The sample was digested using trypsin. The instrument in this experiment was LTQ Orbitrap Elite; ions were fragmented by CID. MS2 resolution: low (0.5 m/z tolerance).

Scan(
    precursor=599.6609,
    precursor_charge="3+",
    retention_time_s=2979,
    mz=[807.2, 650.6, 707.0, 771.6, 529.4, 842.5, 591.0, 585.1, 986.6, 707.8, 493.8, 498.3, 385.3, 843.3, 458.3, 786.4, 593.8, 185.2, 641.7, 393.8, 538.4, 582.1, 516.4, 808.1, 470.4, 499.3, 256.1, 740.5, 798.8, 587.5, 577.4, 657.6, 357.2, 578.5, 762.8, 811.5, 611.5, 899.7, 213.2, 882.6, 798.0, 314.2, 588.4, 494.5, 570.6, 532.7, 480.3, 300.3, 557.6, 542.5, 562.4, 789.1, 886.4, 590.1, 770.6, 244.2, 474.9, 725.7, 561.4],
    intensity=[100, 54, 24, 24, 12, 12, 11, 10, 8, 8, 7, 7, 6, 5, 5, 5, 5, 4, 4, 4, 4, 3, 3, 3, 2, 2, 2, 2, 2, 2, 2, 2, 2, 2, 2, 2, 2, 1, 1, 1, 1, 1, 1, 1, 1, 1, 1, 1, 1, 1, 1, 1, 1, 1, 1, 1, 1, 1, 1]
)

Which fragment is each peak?
516.4: y(5)
786.4: y(7)
393.8: y(7)^2+
458.3: y(8)^2+
986.6: y(9)
493.8: y(9)^2+
529.4: y(10)^2+
650.6: y(12)^2+
707.0: y(13)^2+
771.6: y(14)^2+
807.2: y(15)^2+
842.5: y(16)^2+
185.2: b(2)
256.1: b(3)
385.3: b(4)
740.5: b(7)
811.5: b(8)
585.1: y(11)-18^2+
357.2: a(4)
470.4: a(5)

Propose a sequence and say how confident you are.
LAAEILEAAENRGNAVR, high, 99%